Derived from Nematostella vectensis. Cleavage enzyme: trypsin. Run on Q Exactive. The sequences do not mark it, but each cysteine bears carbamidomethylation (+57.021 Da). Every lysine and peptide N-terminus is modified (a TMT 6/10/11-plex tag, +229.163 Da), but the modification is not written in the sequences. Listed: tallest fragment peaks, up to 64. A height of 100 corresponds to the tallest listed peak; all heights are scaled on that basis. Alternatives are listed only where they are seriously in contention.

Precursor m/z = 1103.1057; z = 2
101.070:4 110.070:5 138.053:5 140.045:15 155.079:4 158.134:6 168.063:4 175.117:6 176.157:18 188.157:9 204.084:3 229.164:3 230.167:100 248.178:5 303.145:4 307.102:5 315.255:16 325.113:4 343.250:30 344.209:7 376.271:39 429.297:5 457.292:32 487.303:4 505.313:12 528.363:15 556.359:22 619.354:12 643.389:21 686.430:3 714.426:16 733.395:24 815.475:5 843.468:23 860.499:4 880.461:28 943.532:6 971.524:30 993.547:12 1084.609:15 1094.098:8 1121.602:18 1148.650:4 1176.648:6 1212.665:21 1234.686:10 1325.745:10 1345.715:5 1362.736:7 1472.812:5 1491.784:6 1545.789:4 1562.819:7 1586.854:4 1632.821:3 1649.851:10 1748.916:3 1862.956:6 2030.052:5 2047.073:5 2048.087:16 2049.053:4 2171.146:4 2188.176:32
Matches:
  LNVSAEQIQIFNNEK	90%
PTMs: only the fixed ones
Precursor error: -10.8 ppm
Share of listed intensity explained: 77%
Bond coverage: 14 of 14
Protein match: Ubiquitinyl hydrolase 1 (NEMVEDRAFT_v1g163339, A7RVY4)
Organism: Nematostella vectensis
Order taken from the database: none
Fragment ions: 101.070 (Imm-Q), 230.167 (tag ion), 315.255 (a1), 343.250 (b1), 376.271 (y1), 429.297 (a2), 457.292 (b2), 487.303 (y2-H2O), 505.313 (y2), 528.363 (a3), 556.359 (b3), 619.354 (y3), 643.389 (b4), 686.430 (a5), 714.426 (b5), 733.395 (y4), 815.475 (a6), 843.468 (b6), 880.461 (y5), 943.532 (a7), 971.524 (b7), 993.547 (y6), 1084.609 (b8), 1094.098 (prec-H2O²⁺), 1121.602 (y7), 1212.665 (b9), 1234.686 (y8), 1325.745 (b10), 1345.715 (y9-NH3), 1362.736 (y9), 1472.812 (b11), 1491.784 (y10), 1545.789 (y11-NH3), 1562.819 (y11), 1586.854 (b12), 1632.821 (y12-NH3), 1649.851 (y12), 1748.916 (y13), 1862.956 (y14)